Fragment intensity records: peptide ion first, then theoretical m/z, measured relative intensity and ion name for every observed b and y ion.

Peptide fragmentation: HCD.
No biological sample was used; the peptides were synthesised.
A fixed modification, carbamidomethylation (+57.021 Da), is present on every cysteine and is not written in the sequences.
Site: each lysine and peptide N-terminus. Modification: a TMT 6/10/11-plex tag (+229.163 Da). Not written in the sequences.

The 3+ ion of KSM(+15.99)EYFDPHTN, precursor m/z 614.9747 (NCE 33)
133.061 3 y1
234.108 5 y2
371.167 7 y3
468.220 33 y4
475.773 5 b4²⁺
557.304 7 b5²⁺
630.839 4 b6²⁺
688.352 100 b7²⁺
736.878 7 b8²⁺

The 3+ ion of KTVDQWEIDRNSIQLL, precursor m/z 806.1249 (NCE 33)
132.102 7 y1
245.186 13 y2
294.218 2 b1²⁺
344.742 5 b2²⁺
373.245 2 y3
394.276 8 b3²⁺
451.789 100 b4²⁺
515.818 18 b5²⁺
587.428 3 b1
608.858 12 b6²⁺
673.379 26 b7²⁺
729.922 6 b8²⁺
787.435 13 b9²⁺
843.505 9 y7
865.486 2 b10²⁺
902.571 8 b4
922.507 2 b11²⁺
958.532 6 y8
966.023 12 b12²⁺
1022.565 19 b13²⁺
1030.630 4 b5
1071.616 6 y9
1086.594 31 b14²⁺
1143.136 3 b15²⁺
1200.658 5 y10
1345.752 1 b7
1386.738 3 y11
1514.796 3 y12
1629.823 2 y13

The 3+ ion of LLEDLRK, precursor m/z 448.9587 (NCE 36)
266.692 2 y2²⁺
323.234 100 y3²⁺
343.254 9 b1
376.276 12 y1
380.748 2 y4²⁺
456.338 7 b2
501.811 2 y6²⁺
585.381 9 b3
700.408 47 b4
813.492 1 b5

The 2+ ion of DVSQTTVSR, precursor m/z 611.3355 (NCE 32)
175.119 96 y1
262.151 16 y2
345.197 100 b1
361.219 9 y3
444.266 43 b2
462.267 12 y4
531.298 28 b3
563.315 16 y5
659.356 47 b4
691.373 12 y6
760.404 40 b5
778.405 52 y7
861.452 60 b6
877.474 84 y8
960.520 35 b7
1047.552 35 b8